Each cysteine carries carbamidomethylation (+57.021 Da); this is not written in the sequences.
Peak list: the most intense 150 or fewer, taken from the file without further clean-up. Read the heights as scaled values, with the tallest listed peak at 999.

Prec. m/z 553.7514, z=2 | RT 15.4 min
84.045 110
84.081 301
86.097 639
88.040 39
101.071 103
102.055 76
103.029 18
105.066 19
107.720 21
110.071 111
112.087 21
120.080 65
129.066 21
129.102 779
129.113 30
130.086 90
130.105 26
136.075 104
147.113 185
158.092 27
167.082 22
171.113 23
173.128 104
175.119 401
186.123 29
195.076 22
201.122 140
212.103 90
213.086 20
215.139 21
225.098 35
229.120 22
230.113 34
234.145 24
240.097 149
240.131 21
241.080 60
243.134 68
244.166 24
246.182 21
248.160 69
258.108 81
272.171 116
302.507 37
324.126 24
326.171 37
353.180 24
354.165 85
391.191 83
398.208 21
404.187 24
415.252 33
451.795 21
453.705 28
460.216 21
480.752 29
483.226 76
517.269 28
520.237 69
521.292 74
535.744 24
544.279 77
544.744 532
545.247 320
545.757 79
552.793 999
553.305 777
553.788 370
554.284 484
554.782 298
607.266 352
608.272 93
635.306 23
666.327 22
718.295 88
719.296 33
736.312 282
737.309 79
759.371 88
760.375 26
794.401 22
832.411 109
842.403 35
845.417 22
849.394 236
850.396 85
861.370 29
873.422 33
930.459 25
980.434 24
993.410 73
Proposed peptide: QEIESETDR (very high)
Modified residues: none
Chemical formula: C43H71N13O21
Theoretical neutral mass: 1105.4887 Da
Precursor error: -0.5 ppm
Matched intensity: 39%
Cleavages seen: 6 of 8
Measured neutral mass: 1105.488 Da
Residues the ladder does not order: Q1-E2, T7-D8
Fragment annotation: 86.097: imm L/I, 544.744: precursor-H2O 2+, 175.119: y(1), 607.266: y(5), 545.247: precursor-H2O 2+ iso1, 736.312: y(6), 849.394: y(7), 240.097: b(2)-H2O, 84.045: imm E-H2O, 101.071: a(1), 608.272: y(5) iso1, 718.295: y(6)-H2O, 850.396: y(7) iso1, 354.165: b(3)-NH3, 391.191: y(3), 258.108: b(2), 737.309: y(6) iso1, 102.055: imm E, 520.237: y(4), 243.134: internal EI, 241.080: b(2)-NH3, 88.040: imm D, 230.113: a(2), 719.296: y(6)-H2O iso1, 129.113: imm R, 158.092: y(1)-NH3, 353.180: b(3)-H2O, 112.087: imm R-NH3, 215.139: internal EI-CO

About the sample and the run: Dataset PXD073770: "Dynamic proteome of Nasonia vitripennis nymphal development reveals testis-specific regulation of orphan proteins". This one is from Nasonia vitripennis. Digestion protease: trypsin. Spectra were acquired on Q Exactive HF.